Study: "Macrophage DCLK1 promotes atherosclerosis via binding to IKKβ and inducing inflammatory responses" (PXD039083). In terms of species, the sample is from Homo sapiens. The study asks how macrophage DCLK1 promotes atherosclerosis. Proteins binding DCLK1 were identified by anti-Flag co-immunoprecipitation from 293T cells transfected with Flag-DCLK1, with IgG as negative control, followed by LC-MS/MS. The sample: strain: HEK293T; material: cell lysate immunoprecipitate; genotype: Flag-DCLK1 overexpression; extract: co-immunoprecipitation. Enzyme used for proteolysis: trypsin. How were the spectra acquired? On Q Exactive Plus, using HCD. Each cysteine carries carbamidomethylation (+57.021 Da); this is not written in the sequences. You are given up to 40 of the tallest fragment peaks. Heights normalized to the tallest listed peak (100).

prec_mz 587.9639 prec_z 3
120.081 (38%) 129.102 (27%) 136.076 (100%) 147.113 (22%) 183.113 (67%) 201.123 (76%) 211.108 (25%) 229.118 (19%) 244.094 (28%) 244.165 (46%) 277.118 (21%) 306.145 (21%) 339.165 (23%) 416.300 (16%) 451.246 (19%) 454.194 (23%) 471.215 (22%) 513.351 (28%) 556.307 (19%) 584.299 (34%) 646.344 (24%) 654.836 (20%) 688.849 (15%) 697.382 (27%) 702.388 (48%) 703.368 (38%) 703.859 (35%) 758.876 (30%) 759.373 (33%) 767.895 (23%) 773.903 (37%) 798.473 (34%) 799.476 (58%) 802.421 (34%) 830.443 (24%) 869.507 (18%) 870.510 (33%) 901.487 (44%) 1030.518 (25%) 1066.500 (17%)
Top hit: EVQDLFEAQGNDRLK
Match confidence: 99%
Other possibilities: none close
Modified residues: none | Matched intensity: 41% | From protein: Protein unc-45 homolog A (UNC45A, Q9H3U1) | Location: 807-821 | Species: Homo sapiens
Interpreted peaks: 147.113 = y1 | 416.300 = y3 | 702.388 = y6 | 830.443 = y7 | 901.487 = y8 | 451.246 = y8^2 | 1030.518 = y9 | 703.368 = y12^2 | 229.118 = b2 | 129.102 = y1-H2O | 758.876 = y13-NH3^2 | 211.108 = b2-H2O | 339.165 = b3-H2O | 454.194 = b4-H2O | 201.123 = a2 | 120.081 = imm(F) | 759.373 = y13-NH3^2 iso1